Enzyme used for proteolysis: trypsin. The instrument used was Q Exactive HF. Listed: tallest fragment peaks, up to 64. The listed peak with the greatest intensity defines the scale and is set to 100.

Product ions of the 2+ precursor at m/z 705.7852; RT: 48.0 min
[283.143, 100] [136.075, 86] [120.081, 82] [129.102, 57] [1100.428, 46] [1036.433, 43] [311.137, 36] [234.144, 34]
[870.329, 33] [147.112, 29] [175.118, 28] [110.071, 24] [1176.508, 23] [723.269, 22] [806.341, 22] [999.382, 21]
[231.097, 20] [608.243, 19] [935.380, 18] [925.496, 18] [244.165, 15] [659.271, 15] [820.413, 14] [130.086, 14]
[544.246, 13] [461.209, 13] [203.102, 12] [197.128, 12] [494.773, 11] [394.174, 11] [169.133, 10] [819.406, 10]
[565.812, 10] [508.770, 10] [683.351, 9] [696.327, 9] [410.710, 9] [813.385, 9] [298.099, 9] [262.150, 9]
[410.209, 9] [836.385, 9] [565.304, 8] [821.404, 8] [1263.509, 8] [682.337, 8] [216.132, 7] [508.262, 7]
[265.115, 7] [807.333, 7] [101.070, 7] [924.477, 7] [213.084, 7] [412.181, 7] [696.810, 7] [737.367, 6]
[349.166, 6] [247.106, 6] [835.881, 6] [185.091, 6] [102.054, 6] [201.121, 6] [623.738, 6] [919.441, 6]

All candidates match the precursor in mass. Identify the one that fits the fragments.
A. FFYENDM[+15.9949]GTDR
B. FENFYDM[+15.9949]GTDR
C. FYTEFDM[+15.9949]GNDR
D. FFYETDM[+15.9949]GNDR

C fits best. In terms of matched b and y ions, the counts are 2 for A, 2 for B, 9 for C and 5 for D.

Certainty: 99%
Assigned peaks:
* 175.118 = y(1)
* 461.209 = y(4)
* 608.243 = y(5)
* 723.269 = y(6)
* 870.329 = y(7)
* 999.382 = y(8)
* 1100.428 = y(9)
* 311.137 = b(2)
* 412.181 = b(3)
* 544.246 = y(5)-CH4SO
* 659.271 = y(6)-CH4SO
* 806.341 = y(7)-CH4SO
* 935.380 = y(8)-CH4SO
* 1036.433 = y(9)-CH4SO
* 623.738 = y(10)-NH3 2+
* 394.174 = b(3)-H2O
* 283.143 = a(2)
* 203.102 = int(TE-CO)
* 213.084 = int(TE-H2O)
* 231.097 = int(TE)
* 247.106 = int(YT-H2O)
* 265.115 = int(YT)
* 102.054 = Imm-E
* 120.081 = Imm-F
* 136.075 = Imm-Y